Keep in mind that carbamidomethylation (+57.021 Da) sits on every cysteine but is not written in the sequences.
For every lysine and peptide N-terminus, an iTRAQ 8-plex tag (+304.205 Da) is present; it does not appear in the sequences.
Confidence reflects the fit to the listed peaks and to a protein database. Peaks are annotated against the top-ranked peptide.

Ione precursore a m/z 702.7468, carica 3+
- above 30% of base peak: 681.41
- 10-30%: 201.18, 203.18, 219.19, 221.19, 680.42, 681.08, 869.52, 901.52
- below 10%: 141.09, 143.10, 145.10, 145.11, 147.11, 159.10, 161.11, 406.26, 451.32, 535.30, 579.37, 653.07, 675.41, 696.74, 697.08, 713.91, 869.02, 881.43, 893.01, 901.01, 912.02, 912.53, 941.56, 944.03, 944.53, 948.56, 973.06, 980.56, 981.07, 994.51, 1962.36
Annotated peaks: y1 = 451.32, y2 = 579.37, y3 = 680.42, b1 = 406.26, b2 = 535.30, b5 = 881.43, b6 = 994.51, b7²⁺ = 713.91, precursor-CH4SO³⁺ = 681.41, precursor-H2O³⁺ = 696.74, precursor-H2O³⁺ M+1 = 697.08
Best candidate: TEM[Oxidation]QALKTQK
Certainty: high, 99%
Chemical formula: C70[13C]21H160N23[15N]3O27S
Calculated mass: 2105.2283 Da
Precursor mass error: -4.6 ppm
Explained intensity: 41%
Observed mass: 2105.219 Da

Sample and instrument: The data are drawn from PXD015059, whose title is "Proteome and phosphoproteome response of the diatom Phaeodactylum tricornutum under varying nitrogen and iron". This sample is of Phaeodactylum tricornutum origin. Recorded for this sample: material: cells; fraction: fraction 1. Run on LTQ Orbitrap Velos.